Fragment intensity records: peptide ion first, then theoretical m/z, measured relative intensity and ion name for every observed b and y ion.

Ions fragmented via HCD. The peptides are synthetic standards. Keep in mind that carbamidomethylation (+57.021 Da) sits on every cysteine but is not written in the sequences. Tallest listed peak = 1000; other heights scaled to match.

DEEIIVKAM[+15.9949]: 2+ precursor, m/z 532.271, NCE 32
(166.053 280) y1
(237.090 190) y2
(245.077 1000) b2
(289.173 70) y5(2+)
(365.185 650) y3
(374.119 810) b3
(464.254 610) y4
(487.203 130) b4
(577.338 840) y5
(600.288 20) b5
(690.422 280) y6
(819.464 110) y7
(898.488 20) b8

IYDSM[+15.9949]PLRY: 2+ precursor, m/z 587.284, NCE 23
(182.081 62) y1
(277.155 300) b2
(338.182 75) y2
(392.182 112) b3
(449.210 12) y7(2+)
(479.214 38) b4
(496.747 125) b8(2+)
(530.742 112) y8(2+)
(548.319 413) y4
(626.249 112) b5
(695.354 88) y5
(782.387 225) y6
(836.386 25) b7
(897.413 1000) y7
(992.487 25) b8
(1060.477 312) y8

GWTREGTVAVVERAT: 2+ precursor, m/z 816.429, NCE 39
(120.066 130) y1
(191.103 100) y2
(244.108 1000) b2
(345.156 130) b3
(347.204 560) y3
(394.688 40) b7(2+)
(444.222 90) b8(2+)
(476.246 160) y4
(479.741 150) b9(2+)
(501.257 280) b4
(529.275 50) b10(2+)
(575.315 250) y5
(578.809 20) b11(2+)
(630.299 120) b5
(644.354 170) y12(2+)
(674.383 160) y6
(687.321 30) b6
(694.878 60) y13(2+)
(721.381 570) b13(2+)
(745.420 400) y7
(756.900 130) b14(2+)
(787.918 30) y14(2+)
(788.369 220) b7
(844.489 230) y8
(887.437 370) b8
(945.536 140) y9
(958.474 940) b9
(1002.558 570) y10
(1057.542 630) b10
(1131.600 450) y11
(1156.611 200) b11
(1285.654 210) b12